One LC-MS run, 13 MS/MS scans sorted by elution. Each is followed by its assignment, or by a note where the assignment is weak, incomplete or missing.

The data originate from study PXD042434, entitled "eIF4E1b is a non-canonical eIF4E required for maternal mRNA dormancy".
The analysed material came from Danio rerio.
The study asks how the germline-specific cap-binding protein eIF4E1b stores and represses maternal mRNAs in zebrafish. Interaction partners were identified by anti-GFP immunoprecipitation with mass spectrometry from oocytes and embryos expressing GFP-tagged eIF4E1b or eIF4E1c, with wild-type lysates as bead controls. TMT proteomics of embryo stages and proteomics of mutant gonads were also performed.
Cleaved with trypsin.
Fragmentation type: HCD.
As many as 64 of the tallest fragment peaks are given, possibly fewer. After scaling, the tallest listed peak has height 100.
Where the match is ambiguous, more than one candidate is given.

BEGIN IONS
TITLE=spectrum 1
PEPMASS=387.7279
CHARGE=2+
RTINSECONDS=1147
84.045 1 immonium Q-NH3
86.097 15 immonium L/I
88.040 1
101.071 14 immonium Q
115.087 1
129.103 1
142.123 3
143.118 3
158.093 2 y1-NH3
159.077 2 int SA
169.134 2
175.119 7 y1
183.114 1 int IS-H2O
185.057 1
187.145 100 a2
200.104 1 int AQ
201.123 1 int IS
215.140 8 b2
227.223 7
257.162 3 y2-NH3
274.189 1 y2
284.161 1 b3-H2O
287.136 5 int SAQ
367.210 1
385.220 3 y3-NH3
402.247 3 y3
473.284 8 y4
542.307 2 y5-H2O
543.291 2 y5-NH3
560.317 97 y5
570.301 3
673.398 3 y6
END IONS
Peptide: TISAQVR (confidence 0.98)
Mods: none
Elemental formula: C32H59N11O11
Theoretical neutral mass: 773.4396 Da
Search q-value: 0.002

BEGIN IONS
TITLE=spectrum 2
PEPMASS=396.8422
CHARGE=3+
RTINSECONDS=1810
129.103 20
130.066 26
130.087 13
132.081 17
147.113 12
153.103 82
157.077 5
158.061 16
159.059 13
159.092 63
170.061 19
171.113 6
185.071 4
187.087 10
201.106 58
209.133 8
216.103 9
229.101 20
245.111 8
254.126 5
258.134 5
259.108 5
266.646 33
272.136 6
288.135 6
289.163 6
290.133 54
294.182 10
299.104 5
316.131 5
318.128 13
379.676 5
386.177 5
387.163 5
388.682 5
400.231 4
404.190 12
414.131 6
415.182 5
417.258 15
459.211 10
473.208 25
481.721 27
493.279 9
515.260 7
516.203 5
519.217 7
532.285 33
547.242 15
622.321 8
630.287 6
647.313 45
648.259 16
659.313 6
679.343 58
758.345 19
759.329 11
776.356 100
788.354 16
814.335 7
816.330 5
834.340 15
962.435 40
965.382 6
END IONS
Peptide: none found

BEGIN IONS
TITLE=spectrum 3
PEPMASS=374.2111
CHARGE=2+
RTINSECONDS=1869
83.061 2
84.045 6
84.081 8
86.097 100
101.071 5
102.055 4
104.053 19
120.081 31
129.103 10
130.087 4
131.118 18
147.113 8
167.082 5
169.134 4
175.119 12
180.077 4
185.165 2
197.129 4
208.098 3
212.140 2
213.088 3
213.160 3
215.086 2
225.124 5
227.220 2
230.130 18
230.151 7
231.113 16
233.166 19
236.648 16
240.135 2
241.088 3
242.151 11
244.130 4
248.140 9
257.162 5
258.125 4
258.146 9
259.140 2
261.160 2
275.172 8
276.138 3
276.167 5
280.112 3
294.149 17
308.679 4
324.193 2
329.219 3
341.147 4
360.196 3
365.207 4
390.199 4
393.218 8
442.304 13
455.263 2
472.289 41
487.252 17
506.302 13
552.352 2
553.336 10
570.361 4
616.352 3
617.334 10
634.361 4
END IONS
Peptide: no confident match

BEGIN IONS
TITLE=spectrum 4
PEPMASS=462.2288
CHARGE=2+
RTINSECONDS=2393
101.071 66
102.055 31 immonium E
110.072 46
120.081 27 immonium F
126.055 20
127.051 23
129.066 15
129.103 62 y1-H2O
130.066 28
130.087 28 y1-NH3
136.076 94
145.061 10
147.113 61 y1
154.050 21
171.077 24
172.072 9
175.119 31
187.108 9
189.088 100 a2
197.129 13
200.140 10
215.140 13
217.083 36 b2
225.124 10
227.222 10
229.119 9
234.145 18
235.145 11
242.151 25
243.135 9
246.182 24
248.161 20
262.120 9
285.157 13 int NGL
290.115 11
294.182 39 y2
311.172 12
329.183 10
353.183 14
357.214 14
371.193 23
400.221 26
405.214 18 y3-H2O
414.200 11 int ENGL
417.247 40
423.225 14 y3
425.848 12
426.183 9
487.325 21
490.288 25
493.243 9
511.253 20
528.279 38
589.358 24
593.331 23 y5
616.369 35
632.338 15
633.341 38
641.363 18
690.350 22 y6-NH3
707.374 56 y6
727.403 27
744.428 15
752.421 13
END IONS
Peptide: SENGLEFK (confidence 0.90)
Mods: none
Elemental formula: C40H62N10O15
Theoretical neutral mass: 922.4396 Da
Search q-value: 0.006
Likely co-fragmented peptide: KAEAQLQELQVK [z=3] - b2 = 200.140, y2 = 246.182, b3 = 329.183, b4 = 400.221, y4 = 487.325, b5 = 528.279, y5 = 616.369, b6 = 641.363, y6 = 744.428

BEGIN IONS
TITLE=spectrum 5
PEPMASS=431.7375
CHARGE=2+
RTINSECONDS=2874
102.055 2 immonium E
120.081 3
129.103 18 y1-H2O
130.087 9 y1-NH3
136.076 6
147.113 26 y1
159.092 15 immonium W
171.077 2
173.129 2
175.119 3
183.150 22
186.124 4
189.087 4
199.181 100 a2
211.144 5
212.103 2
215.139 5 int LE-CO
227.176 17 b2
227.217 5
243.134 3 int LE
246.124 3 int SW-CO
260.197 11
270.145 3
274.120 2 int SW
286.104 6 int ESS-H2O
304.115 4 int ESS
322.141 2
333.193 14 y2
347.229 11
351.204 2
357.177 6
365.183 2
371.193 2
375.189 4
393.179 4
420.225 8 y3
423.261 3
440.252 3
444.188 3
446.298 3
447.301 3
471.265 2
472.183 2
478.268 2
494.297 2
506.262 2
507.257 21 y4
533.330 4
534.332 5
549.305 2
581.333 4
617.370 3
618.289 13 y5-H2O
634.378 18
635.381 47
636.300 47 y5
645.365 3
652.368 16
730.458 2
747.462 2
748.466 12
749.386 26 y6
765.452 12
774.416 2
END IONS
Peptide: LLESSWK (confidence 0.98)
Mods: none
Elemental formula: C40H63N9O12
Theoretical neutral mass: 861.4596 Da
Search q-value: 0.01
Likely co-fragmented peptide: IITSVSLK [z=2] - y2 = 260.197, y3 = 347.229, y4 = 446.298, y5 = 533.330, y6 = 634.378, y7 = 747.462

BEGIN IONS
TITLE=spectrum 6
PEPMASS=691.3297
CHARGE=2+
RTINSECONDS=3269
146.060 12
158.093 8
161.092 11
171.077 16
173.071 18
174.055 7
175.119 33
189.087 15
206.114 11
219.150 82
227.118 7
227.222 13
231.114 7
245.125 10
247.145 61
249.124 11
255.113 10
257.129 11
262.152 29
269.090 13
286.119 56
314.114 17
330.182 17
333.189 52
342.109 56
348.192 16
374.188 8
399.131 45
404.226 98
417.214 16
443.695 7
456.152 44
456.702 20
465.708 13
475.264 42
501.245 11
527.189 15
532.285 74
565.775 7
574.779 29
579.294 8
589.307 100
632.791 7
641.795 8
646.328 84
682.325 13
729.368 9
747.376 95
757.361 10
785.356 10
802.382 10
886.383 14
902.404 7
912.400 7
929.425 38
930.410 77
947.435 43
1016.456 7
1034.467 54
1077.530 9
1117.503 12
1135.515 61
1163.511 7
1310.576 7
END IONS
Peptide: no confident match

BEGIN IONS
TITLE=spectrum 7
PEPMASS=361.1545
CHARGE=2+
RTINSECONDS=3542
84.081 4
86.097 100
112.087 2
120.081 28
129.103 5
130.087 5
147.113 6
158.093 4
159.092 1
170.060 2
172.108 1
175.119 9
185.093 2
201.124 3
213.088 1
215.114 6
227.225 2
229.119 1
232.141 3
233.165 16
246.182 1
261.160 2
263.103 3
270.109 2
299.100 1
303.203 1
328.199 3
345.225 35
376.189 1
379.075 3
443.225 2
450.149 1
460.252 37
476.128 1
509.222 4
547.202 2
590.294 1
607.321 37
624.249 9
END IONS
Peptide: unknown

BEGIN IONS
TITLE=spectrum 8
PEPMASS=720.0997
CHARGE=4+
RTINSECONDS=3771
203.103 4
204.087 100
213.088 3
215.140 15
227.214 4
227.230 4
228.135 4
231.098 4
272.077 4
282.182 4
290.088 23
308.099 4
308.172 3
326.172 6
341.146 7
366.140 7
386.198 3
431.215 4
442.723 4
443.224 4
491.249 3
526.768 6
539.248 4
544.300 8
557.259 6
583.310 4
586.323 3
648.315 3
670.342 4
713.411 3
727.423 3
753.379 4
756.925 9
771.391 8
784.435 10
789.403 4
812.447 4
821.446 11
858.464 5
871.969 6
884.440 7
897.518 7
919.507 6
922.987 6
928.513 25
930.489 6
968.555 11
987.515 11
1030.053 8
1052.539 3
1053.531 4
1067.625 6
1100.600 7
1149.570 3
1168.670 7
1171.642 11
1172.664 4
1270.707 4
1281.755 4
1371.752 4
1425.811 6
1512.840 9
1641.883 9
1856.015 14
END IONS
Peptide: unidentified

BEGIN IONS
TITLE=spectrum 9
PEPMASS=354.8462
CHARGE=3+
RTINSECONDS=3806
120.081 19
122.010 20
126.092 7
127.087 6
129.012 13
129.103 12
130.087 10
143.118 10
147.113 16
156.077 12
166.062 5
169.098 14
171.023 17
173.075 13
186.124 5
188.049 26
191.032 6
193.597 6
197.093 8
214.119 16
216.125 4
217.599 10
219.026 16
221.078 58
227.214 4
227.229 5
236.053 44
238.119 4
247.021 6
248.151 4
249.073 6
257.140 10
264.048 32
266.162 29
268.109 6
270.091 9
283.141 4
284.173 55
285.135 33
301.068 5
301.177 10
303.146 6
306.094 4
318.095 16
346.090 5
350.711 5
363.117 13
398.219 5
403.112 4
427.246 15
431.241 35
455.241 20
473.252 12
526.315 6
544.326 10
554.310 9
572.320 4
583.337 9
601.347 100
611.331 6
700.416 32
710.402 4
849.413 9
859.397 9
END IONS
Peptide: unidentified

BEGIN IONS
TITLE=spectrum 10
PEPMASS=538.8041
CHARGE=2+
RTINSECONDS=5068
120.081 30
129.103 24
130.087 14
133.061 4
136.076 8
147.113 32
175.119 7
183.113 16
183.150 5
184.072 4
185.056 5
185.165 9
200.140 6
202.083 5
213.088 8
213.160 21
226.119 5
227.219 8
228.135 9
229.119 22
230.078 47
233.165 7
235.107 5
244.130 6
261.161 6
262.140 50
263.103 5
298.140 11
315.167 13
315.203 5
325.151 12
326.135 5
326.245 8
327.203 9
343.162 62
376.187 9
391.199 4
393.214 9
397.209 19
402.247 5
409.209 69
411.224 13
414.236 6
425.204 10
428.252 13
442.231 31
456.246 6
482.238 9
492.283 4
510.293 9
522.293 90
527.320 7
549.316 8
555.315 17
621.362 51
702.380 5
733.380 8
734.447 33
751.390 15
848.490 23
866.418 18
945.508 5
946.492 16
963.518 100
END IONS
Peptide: unknown

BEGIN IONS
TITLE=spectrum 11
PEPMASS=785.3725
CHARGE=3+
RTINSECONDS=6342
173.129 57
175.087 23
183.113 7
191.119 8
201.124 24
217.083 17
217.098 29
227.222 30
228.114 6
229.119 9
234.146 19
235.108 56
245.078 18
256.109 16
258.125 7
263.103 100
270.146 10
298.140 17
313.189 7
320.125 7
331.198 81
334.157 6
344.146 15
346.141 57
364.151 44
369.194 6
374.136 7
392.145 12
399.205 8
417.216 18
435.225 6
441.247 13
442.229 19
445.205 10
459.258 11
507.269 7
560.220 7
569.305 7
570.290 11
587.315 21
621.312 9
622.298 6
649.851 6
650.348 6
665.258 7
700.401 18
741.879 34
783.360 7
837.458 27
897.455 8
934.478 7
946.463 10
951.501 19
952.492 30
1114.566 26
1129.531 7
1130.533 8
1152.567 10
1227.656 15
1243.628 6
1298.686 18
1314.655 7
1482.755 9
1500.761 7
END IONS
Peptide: no confident match

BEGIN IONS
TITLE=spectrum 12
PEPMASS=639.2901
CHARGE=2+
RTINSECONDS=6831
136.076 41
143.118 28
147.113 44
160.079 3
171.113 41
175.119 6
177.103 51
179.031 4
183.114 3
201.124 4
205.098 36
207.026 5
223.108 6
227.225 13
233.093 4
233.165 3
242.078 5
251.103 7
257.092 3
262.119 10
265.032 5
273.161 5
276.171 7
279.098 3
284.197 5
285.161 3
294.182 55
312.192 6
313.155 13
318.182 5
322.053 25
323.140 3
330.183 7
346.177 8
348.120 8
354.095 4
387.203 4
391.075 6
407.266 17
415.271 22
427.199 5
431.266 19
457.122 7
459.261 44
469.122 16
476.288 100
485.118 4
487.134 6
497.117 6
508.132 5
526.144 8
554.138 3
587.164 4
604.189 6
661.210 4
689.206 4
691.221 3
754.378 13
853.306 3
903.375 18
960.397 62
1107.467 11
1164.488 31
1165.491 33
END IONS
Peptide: no reliable match

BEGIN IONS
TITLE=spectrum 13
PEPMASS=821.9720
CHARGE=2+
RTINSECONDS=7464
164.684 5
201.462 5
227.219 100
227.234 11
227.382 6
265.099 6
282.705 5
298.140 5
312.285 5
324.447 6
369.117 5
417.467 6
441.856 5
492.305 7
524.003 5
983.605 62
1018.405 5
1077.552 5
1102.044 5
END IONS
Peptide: unknown